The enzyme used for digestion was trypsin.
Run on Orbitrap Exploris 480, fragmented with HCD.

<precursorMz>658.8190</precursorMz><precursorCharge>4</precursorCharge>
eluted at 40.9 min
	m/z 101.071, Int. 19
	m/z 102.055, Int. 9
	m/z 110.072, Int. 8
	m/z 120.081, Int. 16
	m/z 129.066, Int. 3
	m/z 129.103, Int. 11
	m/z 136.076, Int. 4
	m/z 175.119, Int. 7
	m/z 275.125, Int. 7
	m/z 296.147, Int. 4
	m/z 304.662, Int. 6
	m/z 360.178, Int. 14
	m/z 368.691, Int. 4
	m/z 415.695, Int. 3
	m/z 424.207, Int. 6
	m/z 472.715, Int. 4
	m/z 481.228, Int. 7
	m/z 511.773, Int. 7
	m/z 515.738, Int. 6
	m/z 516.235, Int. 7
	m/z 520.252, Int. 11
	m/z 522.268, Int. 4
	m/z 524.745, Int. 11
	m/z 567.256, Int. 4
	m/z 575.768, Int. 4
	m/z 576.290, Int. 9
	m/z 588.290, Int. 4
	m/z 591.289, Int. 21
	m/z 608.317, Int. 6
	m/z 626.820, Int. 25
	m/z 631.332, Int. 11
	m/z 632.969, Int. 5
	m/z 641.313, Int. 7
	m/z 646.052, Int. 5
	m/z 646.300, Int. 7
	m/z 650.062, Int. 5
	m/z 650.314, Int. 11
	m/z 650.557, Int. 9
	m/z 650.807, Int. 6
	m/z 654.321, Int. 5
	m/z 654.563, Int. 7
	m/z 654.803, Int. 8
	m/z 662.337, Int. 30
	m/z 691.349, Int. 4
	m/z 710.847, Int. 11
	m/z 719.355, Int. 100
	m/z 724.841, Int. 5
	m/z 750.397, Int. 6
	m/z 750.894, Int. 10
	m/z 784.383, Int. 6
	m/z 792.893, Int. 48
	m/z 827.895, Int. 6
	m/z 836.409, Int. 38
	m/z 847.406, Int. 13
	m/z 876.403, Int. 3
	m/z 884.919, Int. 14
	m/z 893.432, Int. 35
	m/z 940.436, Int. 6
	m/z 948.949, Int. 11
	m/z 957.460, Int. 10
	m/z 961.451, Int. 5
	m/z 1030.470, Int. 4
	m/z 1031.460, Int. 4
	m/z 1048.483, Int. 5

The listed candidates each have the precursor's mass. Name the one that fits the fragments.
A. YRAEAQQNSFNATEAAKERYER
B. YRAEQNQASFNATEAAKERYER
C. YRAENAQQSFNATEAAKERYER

Chosen: A (YRAEAQQNSFNATEAAKERYER). Matched b and y ions by option: 20 for A, 13 for B and 13 for C.

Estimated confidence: 0.99
Interpreted peaks:
101.07: imm Q
102.06: imm E
120.08: imm F
136.08: imm Y
175.12: y1
296.15: b5++
360.18: b6++
415.70: b7-NH3++
424.21: b7++
472.72: b8-NH3++
481.23: b8++
511.77: y8++
515.74: b9-H2O++
516.24: b9-NH3++
520.25: b4
524.75: b9++
576.29: y9++
591.29: b5
626.82: y10++
646.30: b11-H2O++
654.32: p-H2O++++
654.56: p-NH3++++
662.34: y11++
691.35: a6
710.85: y12-NH3++
719.36: b6
784.38: y13-NH3++
792.89: y13++
827.90: y14-NH3++
836.41: y14++
847.41: b7
884.92: y15-NH3++
893.43: y15++
948.95: y16-NH3++
957.46: y16++
961.45: b8
1030.47: b9-H2O
1031.46: b9-NH3
1048.48: b9